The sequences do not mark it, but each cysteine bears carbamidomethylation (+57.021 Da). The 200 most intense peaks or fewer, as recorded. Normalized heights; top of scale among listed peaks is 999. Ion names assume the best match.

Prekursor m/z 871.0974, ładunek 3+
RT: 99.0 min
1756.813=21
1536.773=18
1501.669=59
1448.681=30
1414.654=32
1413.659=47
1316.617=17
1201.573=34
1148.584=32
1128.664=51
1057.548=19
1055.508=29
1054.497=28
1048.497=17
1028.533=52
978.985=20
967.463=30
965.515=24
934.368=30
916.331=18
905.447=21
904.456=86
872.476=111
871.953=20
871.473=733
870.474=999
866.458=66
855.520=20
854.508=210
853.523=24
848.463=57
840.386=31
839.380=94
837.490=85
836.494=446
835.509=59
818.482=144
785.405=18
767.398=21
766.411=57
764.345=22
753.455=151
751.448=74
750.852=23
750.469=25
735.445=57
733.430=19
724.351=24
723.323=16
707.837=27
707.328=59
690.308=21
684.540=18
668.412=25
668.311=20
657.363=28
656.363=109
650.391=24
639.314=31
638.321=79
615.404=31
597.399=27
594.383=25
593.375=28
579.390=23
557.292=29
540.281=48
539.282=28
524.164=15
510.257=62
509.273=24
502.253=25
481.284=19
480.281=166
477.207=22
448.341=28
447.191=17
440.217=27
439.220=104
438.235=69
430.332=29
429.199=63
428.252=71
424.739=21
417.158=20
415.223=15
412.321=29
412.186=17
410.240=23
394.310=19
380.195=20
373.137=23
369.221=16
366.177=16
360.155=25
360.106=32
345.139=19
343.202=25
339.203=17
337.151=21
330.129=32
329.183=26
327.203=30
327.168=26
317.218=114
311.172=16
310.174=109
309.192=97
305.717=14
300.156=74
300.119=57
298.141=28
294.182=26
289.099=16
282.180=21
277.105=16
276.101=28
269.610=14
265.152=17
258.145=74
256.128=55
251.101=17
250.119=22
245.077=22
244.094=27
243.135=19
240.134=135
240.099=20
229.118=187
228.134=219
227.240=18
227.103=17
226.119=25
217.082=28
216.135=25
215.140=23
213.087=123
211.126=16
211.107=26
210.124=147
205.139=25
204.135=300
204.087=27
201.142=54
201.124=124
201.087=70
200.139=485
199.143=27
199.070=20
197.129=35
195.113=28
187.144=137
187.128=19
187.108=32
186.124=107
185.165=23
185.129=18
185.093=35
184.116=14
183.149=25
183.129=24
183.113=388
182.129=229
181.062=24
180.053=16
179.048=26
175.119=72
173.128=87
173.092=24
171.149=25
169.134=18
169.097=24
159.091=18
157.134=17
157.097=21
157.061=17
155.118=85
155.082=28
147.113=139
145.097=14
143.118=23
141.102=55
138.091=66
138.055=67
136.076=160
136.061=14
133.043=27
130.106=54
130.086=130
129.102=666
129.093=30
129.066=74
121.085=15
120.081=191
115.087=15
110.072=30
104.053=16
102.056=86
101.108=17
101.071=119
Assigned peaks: 147.113 y(1) +K, 204.135 y(2) +G, 317.218 y(3) +L, 480.281 y(4) +Y, 724.351 y(6) +ED, 839.380 y(7) +D, 967.463 y(8) +K, 1054.497 y(9) +S, 1201.573 y(10) +F, 1316.617 y(11) +D, 1413.659 y(12) +P, 707.328 y(12)++, 750.852 y(13)++ +S, 228.134 b(2) +QV, 327.203 b(3) +V, 129.102 y(1)-H2O, 130.086 y(1)-NH3, 186.124 y(2)-H2O, 187.108 y(2)-NH3, 210.124 b(2)-H2O, 211.107 b(2)-NH3, 309.192 b(3)-H2O, 310.174 b(3)-NH3, 438.235 b(4)-H2O, 439.220 b(4)-NH3, 509.273 b(5)-H2O, 510.257 b(5)-NH3, 638.321 b(6)-H2O, 766.411 b(7)-H2O, 767.398 b(7)-NH3, 866.458 b(8)-NH3, 101.071 a(1), 200.139 a(2), 300.119 SPD internal, 300.156 VEA internal, 311.172 AEK-H2O internal, 329.183 AEK internal, 330.129 EAE internal, 360.106 DED internal, 360.155 PDF internal, 428.252 AEKV internal, 429.199 VEAE internal, 447.191 SPDF internal, 690.308 PDFSKD internal, 101.108 imm(K), 102.056 imm(E), 120.081 imm(F), 136.076 imm(Y), 121.085 imm(F) isotope, 130.106 y(1)-H2O isotope, 187.128 y(2)-H2O isotope, 201.142 a(2) isotope, 205.139 y(2) isotope, 211.126 b(2)-H2O isotope, 481.284 y(4) isotope, 840.386 y(7) isotope, 1055.508 y(9) isotope, 1414.654 y(12) isotope
Rank 1: QVVEAEKVVESPDFSKDEDYLGK
Conf.: confident
Modifications: none
Monoisotopic mass: 2610.2701 Da
Precursor error: +0.1 ppm
Matched intensity: 38%
From protein: SEC23-interacting protein (SEC23IP, Q9Y6Y8)
Organism: Homo sapiens
Stretches of unproven order: Q1-V2, E4-E10, E18-D19

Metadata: Sample origin: Homo sapiens. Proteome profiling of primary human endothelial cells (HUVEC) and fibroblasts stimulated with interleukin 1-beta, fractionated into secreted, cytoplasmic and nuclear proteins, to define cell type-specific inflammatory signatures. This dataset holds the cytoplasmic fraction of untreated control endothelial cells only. Recorded for this sample: strain: HUVEC (primary human umbilical vein endothelial cells); material: endothelial cells; extract: cytoplasmic protein fraction; treatment: untreated control; method: Q Exactive, data-dependent acquisition, label-free. Enzymatic digestion was performed using trypsin. The fragmentation method was HCD.